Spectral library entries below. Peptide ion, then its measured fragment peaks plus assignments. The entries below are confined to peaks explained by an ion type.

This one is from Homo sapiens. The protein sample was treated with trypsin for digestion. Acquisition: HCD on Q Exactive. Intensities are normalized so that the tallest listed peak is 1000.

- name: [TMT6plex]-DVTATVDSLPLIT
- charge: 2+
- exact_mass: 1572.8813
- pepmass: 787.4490
* 173.128 <40> internal VT-CO
* 183.113 <38> internal VT-H2O
* 183.149 <835> internal LP-CO
* 201.123 <43> internal VT
* 211.144 <1000> internal LP
* 215.103 <41> internal VD
* 230.170 <514> cleaved tag
* 233.149 <144> y2
* 316.150 <91> internal TVD
* 324.228 <110> internal LPL
* 345.196 <231> b1
* 416.270 <120> a2
* 443.287 <129> y4
* 444.266 <205> b2
* 527.303 <41> b3-H2O
* 545.313 <354> b3
* 588.355 <40> a4
* 598.340 <48> b4-H2O
* 616.350 <611> b4
* 699.389 <390> b5-H2O
* 717.397 <774> b5
* 798.455 <211> b6-H2O
* 816.465 <249> b6
* 931.493 <941> b7
* 1000.514 <975> b8-H2O
* 1018.525 <658> b8
* 1103.612 <157> a9
* 1113.599 <237> b9-H2O
* 1131.610 <269> b9
END
ID confidence: 0.99

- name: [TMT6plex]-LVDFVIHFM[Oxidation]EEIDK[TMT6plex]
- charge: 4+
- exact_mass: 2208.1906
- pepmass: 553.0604
* 120.081 <300> immonium F
* 223.156 <22> internal IH-CO
* 230.171 <299> cleaved tag
* 251.151 <103> internal IH
* 257.140 <65> internal HF-CO
* 285.135 <81> internal HF
* 315.260 <73> a1
* 343.255 <186> b1
* 350.219 <31> internal VIH
* 376.277 <592> y1
* 398.219 <31> internal IHF
* 442.324 <132> b2
* 491.304 <656> y2
* 527.319 <64> b7++
* 557.351 <1000> b3
* 604.388 <270> y3
* 676.425 <76> a4
* 704.420 <442> b4
* 733.430 <23> y4
* 775.497 <43> a5
* 803.488 <289> b5
* 844.466 <46> y5-H2O
* 862.478 <49> y5
* 916.573 <230> b6
* 1053.630 <23> b7
* 1092.580 <30> y7-CH4SO
END
ID confidence: 0.90

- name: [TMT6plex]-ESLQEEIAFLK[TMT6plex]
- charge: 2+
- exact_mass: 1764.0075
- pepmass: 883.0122
* 120.081 <95> immonium F
* 173.129 <39> internal SL-CO
* 201.124 <47> internal SL
* 230.170 <1000> cleaved tag
* 241.082 <43> internal EE-H2O
* 258.109 <53> internal QE
* 259.093 <40> internal EE
* 331.218 <274> a1
* 359.213 <491> b1
* 376.276 <816> y1
* 387.151 <46> internal QEE
* 418.250 <136> a2
* 428.234 <36> b2-H2O
* 446.245 <528> b2
* 458.224 <32> internal SLQE
* 489.360 <445> y2
* 500.235 <33> internal LQEE
* 531.335 <241> a3
* 541.319 <42> b3-H2O
* 559.329 <354> b3
* 636.429 <472> y3
* 659.393 <96> a4
* 687.388 <389> b4
* 707.466 <493> y4
* 788.436 <108> a5
* 816.431 <426> b5
* 820.551 <232> y5
* 874.006 <136> precursor-H2O++
* 917.478 <191> a6
* 927.466 <39> b6-H2O
* 945.473 <868> b6
* 949.591 <138> y6
* 1030.562 <93> a7
* 1058.557 <462> b7
* 1078.635 <181> y7
* 1101.597 <33> a8
* 1111.583 <31> b8-H2O
* 1129.595 <526> b8
* 1189.672 <51> y8-NH3
* 1206.694 <103> y8
* 1248.671 <66> a9
* 1276.662 <274> b9
* 1319.783 <68> y9
* 1389.745 <147> b10
* 1406.808 <130> y10
END
ID confidence: 0.99